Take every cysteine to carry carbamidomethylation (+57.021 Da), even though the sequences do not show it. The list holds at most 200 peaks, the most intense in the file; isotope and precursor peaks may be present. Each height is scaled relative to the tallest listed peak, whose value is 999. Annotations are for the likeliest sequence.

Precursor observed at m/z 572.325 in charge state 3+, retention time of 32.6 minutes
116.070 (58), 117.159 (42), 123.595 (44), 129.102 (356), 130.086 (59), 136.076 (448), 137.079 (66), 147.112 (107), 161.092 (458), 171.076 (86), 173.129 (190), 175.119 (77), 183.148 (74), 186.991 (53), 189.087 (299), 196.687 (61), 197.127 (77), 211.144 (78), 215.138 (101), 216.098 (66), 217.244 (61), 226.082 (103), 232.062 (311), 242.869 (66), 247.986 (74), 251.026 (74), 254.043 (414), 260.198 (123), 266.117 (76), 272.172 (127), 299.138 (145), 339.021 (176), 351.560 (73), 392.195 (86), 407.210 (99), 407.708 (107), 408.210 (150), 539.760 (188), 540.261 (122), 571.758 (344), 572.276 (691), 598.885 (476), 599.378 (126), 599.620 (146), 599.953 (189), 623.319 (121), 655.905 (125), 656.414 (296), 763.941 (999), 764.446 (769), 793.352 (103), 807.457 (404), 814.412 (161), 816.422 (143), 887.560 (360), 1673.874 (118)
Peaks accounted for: 129.102 is y1-H2O | 130.086 is y1-NH3 | 147.112 is y1 | 161.092 is a2 | 171.076 is b2-H2O | 189.087 is b2 | 260.198 is y2 | 598.885 is y10++ | 655.905 is y11++ | 763.941 is y13++ | 764.446 is y13++ isotope | 807.457 is y14++ | 887.560 is y7
Match: TSSENPLVIKKEEIK (confident)
Chemical formula: C75H131N19O26
Calculated mass: 1713.9513 Da
Intensity explained: 42%
Bonds covered: 7 of 14
Species: Homo sapiens
Order not fixed by the main ion series: S3-E4, P6-V8, I9-E13

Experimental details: This one is from Homo sapiens. The peptides result from digestion with trypsin. Fragmentation was carried out by HCD.